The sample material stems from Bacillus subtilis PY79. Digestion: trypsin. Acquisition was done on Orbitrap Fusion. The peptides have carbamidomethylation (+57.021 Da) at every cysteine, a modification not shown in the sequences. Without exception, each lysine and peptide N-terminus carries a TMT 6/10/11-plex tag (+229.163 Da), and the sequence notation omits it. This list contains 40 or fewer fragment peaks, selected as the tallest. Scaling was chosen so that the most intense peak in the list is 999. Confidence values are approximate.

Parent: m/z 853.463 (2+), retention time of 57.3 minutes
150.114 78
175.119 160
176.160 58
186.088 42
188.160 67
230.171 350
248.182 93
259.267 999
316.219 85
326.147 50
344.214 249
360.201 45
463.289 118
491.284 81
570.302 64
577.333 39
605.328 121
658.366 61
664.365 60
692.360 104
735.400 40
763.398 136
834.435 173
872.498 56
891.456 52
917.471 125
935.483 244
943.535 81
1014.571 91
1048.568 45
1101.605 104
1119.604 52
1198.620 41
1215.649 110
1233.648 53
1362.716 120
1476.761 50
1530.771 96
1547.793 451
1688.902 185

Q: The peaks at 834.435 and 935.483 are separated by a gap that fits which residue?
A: That is a gap of 101.048, so it matches threonine (T) (residue mass 101.048).

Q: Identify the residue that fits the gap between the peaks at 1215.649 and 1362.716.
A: Delta = 147.067; match: phenylalanine (F) (residue mass 147.068).

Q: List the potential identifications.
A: NFNSAATIANLGQR
Chance of being right: 0.99

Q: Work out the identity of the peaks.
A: 230.171 tag ion, 344.214 b(1)+, 935.483 b(7)+, 834.435 b(6)+, 175.119 y(1)+, 763.398 b(5)+, 917.471 b(7)-H2O+, 605.328 b(3)+, 1362.716 y(13)+, 463.289 a(2)+, 1215.649 y(12)+, 692.360 b(4)+, 1101.605 y(11)+, 1014.571 y(10)+, 316.219 a(1)+, 491.284 b(2)+, 943.535 y(9)+, 570.302 y(5)-NH3+, 658.366 y(6)+, 664.365 a(4)+, 872.498 y(8)+, 1233.648 b(10)+, 1119.604 b(9)+, 360.201 y(3)+, 1048.568 b(8)+, 186.088 internal-AN, 1198.620 y(12)-NH3+, 735.400 a(5)+, 577.333 a(3)+